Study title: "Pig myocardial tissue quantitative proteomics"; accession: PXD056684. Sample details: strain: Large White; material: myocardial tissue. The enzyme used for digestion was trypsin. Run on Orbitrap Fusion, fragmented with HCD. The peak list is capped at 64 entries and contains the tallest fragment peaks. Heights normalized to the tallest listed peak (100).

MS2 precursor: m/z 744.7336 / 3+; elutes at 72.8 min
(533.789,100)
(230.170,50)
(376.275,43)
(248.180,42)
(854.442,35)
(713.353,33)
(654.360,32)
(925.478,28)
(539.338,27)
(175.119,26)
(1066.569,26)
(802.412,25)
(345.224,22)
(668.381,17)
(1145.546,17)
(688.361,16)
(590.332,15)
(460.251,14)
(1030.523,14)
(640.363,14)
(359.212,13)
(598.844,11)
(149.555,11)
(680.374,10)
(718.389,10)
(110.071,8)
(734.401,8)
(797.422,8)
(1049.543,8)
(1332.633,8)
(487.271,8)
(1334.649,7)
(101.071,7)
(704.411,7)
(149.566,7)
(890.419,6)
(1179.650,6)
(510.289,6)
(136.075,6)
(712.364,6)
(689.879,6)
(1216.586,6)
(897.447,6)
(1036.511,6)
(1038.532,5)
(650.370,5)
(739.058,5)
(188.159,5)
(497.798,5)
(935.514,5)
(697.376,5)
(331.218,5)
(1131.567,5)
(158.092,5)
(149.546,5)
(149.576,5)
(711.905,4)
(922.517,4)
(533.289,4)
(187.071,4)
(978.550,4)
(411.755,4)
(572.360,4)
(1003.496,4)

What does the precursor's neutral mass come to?
2231.179 Da, i.e. (m/z − 1.00728) × 3.

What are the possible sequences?
1. [+229.1629]-TRYTVTDLQAGEEYK[+229.1629] - 99%

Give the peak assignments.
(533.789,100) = b7^2+
(230.170,50) = whole tag
(376.275,43) = y1
(248.180,42) = none
(854.442,35) = y5
(713.353,33) = none
(654.360,32) = b9^2+
(925.478,28) = y6
(539.338,27) = y2
(175.119,26) = none
(1066.569,26) = b7
(802.412,25) = none
(345.224,22) = none
(668.381,17) = y3
(1145.546,17) = none
(688.361,16) = none
(590.332,15) = b8^2+
(460.251,14) = none
(1030.523,14) = none
(640.363,14) = none
(359.212,13) = none
(598.844,11) = none
(149.555,11) = none
(680.374,10) = none
(718.389,10) = b11^2+
(110.071,8) = none
(734.401,8) = b4-17
(797.422,8) = y4
(1049.543,8) = b7-17
(1332.633,8) = none
(487.271,8) = none
(1334.649,7) = none
(101.071,7) = immonium Q
(704.411,7) = none
(149.566,7) = none
(890.419,6) = none
(1179.650,6) = b8
(510.289,6) = none
(136.075,6) = immonium Y
(712.364,6) = none
(689.879,6) = b10^2+
(1216.586,6) = none
(897.447,6) = none
(1036.511,6) = y7-17
(1038.532,5) = none
(650.370,5) = y3-18
(739.058,5) = p-17^3+
(188.159,5) = none
(497.798,5) = none
(935.514,5) = none
(697.376,5) = none
(331.218,5) = b1
(1131.567,5) = none
(158.092,5) = none
(149.546,5) = none
(149.576,5) = none
(711.905,4) = none
(922.517,4) = none
(533.289,4) = none
(187.071,4) = int(GE)
(978.550,4) = none
(411.755,4) = none
(572.360,4) = none
(1003.496,4) = none
Looks chimeric with: [+229.1629]-EQISDIDDAVR (2+), giving 175.12: y1; 345.22: y3; 460.25: y4; 487.27: b2; 688.36: y6; 802.41: b5; 890.42: y8; 1030.52: b7; 1131.57: y10; 1145.55: b8; 1216.59: b9